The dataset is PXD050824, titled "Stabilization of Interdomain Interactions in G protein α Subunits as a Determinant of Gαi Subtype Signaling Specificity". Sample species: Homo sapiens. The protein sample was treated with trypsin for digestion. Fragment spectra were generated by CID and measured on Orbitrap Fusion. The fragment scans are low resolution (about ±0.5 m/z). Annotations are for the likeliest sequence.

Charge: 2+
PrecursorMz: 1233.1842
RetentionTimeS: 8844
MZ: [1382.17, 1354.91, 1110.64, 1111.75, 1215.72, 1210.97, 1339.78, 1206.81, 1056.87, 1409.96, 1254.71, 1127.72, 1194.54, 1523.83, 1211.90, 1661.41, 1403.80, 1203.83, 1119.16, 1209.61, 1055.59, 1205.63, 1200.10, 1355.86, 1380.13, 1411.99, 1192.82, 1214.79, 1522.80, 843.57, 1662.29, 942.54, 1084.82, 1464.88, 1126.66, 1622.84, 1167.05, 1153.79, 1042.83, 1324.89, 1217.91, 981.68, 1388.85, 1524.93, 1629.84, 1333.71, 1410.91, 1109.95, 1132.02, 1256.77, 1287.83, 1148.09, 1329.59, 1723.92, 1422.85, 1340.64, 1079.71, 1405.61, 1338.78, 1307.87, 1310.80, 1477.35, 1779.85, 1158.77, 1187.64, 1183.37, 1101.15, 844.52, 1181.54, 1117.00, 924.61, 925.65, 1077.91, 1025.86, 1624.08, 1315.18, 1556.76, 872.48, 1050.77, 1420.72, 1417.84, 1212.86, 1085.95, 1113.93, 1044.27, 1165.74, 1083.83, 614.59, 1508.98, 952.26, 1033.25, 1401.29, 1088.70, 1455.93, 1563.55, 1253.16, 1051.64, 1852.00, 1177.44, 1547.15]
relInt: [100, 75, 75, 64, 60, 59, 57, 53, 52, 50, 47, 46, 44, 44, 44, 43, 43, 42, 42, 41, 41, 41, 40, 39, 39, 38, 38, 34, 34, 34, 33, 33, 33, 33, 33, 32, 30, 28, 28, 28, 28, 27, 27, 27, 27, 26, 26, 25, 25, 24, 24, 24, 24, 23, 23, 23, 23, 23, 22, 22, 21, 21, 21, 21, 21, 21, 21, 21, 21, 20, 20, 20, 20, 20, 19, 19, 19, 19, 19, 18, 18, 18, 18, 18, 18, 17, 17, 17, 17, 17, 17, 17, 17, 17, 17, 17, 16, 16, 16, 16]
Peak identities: y(10) 1210.97, y(11) 1339.78, y(13) 1523.83, y(14) 1622.84, y(15) 1723.92, y(16) 1852.00, b(4) 614.59, b(6) 843.57, b(7) 942.54, b(8) 1055.59, b(9) 1126.66, b(11) 1354.91, b(7)-H2O 924.61, b(6) iso1 844.52, y(10) iso1 1211.90, y(11) iso1 1340.64, b(11) iso1 1355.86, y(13) iso1 1524.93
Candidate: [+229.1629]-EALAQTVLAEVPTQ[+0.9840]LVSYFR
Confidence: unlikely
Measured neutral mass: 2464.354 Da